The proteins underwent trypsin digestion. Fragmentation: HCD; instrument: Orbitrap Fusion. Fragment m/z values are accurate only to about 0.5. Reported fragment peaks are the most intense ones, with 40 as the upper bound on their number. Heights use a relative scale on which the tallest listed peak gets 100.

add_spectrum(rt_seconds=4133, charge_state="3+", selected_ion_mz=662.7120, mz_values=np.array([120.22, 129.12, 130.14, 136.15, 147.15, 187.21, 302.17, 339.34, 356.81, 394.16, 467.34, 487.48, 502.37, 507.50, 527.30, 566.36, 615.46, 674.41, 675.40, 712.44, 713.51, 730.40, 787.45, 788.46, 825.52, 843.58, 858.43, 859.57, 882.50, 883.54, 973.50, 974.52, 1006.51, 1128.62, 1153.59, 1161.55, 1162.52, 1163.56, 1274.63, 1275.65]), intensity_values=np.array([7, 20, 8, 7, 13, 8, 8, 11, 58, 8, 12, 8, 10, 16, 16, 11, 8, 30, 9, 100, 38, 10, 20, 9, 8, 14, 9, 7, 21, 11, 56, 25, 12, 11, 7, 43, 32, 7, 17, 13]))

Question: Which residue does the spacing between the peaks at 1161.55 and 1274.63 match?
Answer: Observed 113.08, residue mass 113.08, matched to leucine or isoleucine (L/I).

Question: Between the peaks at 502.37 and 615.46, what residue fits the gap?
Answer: The interval measures 113.09 and matches leucine or isoleucine (L/I), residue mass 113.08.

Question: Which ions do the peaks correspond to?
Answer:
147.15 y1+
502.37 y4+
615.46 y5+
712.44 y6+
356.81 y6++
825.52 y7+
882.50 y8+
507.50 y9++
1128.62 y10+
730.40 y13++
527.30 b4+
674.41 b5+
787.45 b6+
394.16 b6++
858.43 b7+
973.50 b8+
1161.55 b10+
1274.63 b11+
129.12 a1+ or y1-H2O+
120.22 imm(F)
675.40 b5+ 13C
713.51 y6+ 13C
788.46 b6+ 13C
883.54 y8+ 13C
974.52 b8+ 13C
1162.52 b10+ 13C
1275.65 b11+ 13C

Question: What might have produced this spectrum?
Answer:
- RLQEFLADMGLPLKQVK: high, 99%

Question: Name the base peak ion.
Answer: m/z 712.44 is labelled y6+, which refers to the last 6 residues (PLKQVK), charge 1+.

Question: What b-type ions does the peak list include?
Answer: b4, b5, b6, b7, b8, b10 and b11.

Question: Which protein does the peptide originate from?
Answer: Cell division control protein 45 homolog (CDC45, O75419), residues 310 to 326.

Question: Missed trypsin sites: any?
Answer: n = 2; after R1 and K14.